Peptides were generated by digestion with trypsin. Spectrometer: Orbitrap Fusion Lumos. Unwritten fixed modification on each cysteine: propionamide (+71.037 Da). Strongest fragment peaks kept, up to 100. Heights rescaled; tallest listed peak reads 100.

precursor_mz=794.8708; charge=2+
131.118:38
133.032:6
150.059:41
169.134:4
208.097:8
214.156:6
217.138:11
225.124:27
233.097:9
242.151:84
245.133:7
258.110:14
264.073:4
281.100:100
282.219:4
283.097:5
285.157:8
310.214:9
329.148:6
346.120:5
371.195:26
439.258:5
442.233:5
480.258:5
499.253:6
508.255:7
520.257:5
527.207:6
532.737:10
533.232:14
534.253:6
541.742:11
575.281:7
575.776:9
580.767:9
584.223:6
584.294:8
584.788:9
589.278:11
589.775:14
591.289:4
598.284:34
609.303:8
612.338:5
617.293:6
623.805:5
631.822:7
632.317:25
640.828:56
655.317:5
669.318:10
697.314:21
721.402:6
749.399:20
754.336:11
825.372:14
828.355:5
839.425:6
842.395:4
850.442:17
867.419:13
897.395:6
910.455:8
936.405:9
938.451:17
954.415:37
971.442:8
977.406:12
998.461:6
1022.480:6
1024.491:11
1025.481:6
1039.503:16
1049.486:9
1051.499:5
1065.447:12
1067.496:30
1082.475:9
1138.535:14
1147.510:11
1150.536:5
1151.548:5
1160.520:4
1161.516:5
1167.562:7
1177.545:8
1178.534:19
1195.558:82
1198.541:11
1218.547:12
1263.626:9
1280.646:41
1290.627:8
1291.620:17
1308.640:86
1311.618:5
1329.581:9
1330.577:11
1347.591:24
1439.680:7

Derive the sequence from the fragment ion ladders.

With m/z 794.8708 and charge 2+, the precursor has a neutral mass of 1587.727 Da.

y series, read from the C-terminus, beginning at water plus a proton (19.018):
y1 150.059: +131.041 = M
y2 281.100: +131.041 = M
y? 977.406: +696.306 = an unassigned stretch
y? 1147.510: +170.104 = a gap that could be A + V, or G + L/I
y? 1218.547: +71.037 = A
y? 1347.591: +129.044 = E
From the last y ion to the whole peptide (MH+): 241.14 = a gap that could be L/I + Q

b-ion series, N-terminus onward, starting at 1.007 (a proton):
b2 242.151: +241.144 = a gap that could be L/I + Q
b3 371.195: +129.044 = E
b4 442.233: +71.038 = A
b5 499.253: +57.020 = G
b6 612.338: +113.085 = L/I
b7 749.399: +137.061 = H
b8 850.442: +101.043 = T
b9 1024.491: +174.049 = C(+71.04)
b10 1138.535: +114.044 = N
b11 1195.558: +57.023 = G
b12 1308.640: +113.082 = L/I
b13 1439.680: +131.040 = M
Going from the last b ion to the whole peptide (MH+ minus water): 131.04 = M

Putting the steps together: <241.144>EAGLHTCNGLMM. This is not a full sequence. Read L as L or I.

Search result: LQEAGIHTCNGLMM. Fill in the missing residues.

241.144 = LQ (calculated 241.143)
The peptide's calculated mass is 1587.721 Da.

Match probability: 0.99
Ion assignments: y1+ at 150.059; y2+ at 281.100; y8+ at 977.406; y10+ at 1147.510; y11+ at 1218.547; y12+ at 1347.591; b2+ at 242.151; b3+ at 371.195; b4+ at 442.233; b5+ at 499.253; b6+ at 612.338; b7+ at 749.399; b8+ at 850.442; b9+ at 1024.491; b10+ at 1138.535; b11+ at 1195.558; b11++ at 598.284; b12+ at 1308.640; b13+ at 1439.680; y12-H2O+ at 1329.581; b2-NH3+ at 225.124; b11-H2O+ at 1177.545; b11-NH3+ at 1178.534; b11-H2O++ at 589.278; b11-NH3++ at 589.775; b12-H2O+ at 1290.627; b12-NH3+ at 1291.620; a2+ at 214.156; a7+ at 721.402; a11+ at 1167.562; a12+ at 1280.646; internal LM-CO at 217.138; internal LM at 245.133; internal QE at 258.110; internal NGL at 285.157; internal QEA at 329.148; internal CNG at 346.120; internal HTCN at 527.207; y12-H2O+ isotope at 1330.577